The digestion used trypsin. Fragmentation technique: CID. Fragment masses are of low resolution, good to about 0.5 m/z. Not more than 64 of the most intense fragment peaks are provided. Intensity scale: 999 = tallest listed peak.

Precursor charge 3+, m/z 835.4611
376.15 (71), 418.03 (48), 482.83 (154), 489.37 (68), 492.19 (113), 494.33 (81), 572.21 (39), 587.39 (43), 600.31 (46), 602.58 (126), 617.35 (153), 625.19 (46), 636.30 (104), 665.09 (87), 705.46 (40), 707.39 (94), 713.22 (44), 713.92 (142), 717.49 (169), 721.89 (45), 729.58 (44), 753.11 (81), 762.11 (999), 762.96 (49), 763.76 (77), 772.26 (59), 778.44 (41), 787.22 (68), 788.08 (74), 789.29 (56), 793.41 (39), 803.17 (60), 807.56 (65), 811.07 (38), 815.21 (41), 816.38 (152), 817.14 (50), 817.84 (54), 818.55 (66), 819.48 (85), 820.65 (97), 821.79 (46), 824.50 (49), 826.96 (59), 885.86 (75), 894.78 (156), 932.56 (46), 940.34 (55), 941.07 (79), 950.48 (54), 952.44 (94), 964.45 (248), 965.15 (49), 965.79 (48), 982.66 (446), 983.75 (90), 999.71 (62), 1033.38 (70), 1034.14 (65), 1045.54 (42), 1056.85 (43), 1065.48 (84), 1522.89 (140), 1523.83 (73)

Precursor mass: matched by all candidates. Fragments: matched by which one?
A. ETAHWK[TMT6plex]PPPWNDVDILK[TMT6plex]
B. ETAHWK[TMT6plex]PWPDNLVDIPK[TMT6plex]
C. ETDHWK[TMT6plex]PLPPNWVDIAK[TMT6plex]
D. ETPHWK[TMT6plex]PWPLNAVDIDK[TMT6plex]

A, peptide ETAHWK[TMT6plex]PPPWNDVDILK[TMT6plex].

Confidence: near certain, 99%
Matched peaks:
- 762.11: y11(2+)
- 982.66: b6
- 964.45: b6-H2O
- 717.49: y4
- 894.78: b13(2+)
- 816.38: y5
- 1522.89: y11
- 602.58: y3
- 492.19: b6(2+)
- 952.44: b14(2+)
- 983.75: b6 iso1
- 665.09: y9(2+)
- 1065.48: b16(2+)
- 753.11: y11-H2O(2+) or y15-H2O(3+)
- 1523.83: y11 iso1
- 489.37: y2
- 625.19: b5
- 1045.54: y7